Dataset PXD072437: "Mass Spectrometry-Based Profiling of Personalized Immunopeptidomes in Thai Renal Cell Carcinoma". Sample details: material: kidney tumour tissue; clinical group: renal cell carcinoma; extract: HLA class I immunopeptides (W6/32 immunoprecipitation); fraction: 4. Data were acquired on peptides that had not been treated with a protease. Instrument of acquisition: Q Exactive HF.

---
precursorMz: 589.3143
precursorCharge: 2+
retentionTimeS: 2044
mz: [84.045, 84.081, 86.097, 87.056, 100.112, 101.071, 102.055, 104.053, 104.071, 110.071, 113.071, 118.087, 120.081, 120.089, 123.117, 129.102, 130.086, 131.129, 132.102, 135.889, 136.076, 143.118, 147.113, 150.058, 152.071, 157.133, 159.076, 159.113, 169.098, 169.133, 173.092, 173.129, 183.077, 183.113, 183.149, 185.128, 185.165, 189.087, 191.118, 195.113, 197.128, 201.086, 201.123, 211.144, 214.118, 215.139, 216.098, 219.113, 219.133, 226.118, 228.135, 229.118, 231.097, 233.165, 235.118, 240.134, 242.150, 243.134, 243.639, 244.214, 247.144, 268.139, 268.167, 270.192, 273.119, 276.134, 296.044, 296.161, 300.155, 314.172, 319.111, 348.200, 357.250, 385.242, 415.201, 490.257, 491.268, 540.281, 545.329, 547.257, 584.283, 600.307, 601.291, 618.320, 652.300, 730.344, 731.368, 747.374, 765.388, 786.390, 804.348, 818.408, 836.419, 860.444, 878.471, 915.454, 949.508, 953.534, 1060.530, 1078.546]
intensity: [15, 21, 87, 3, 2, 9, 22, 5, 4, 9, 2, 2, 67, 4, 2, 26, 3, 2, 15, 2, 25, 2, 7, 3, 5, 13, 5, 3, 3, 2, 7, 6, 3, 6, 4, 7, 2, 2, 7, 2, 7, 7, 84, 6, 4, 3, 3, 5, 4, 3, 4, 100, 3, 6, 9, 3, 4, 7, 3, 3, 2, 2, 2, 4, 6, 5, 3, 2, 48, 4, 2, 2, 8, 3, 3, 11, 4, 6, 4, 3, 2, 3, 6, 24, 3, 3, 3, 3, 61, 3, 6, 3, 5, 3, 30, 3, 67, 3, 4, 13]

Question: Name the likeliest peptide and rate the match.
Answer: VEALFQRDSL
Chance of being right: 99%

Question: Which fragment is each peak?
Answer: {"84.045": "Imm-E-18", "86.097": "Imm-L/I", "101.071": "Imm-Q", "102.055": "Imm-E", "120.081": "Imm-F", "132.102": "y1", "157.133": "internal-AL-28", "173.092": "internal-EA-28", "183.077": "internal-EA-18", "185.128": "internal-AL", "201.086": "internal-EA", "201.123": "a2", "219.133": "y2", "229.118": "b2", "276.134": "internal-FQ", "296.161": "internal-EAL-18", "300.155": "b3", "314.172": "internal-EAL", "490.257": "y4", "547.257": "internal-FQRD", "600.307": "y5-18", "601.291": "y5-17", "618.320": "y5", "747.374": "y6-18", "765.388": "y6", "878.471": "y7", "949.508": "y8", "1078.546": "y9"}

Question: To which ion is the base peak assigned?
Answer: m/z 229.118 is b2: the first 2 residues (VE), charge 1+.

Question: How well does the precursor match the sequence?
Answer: The m/z should be 589.3142 in theory, so the error is +0.1 ppm.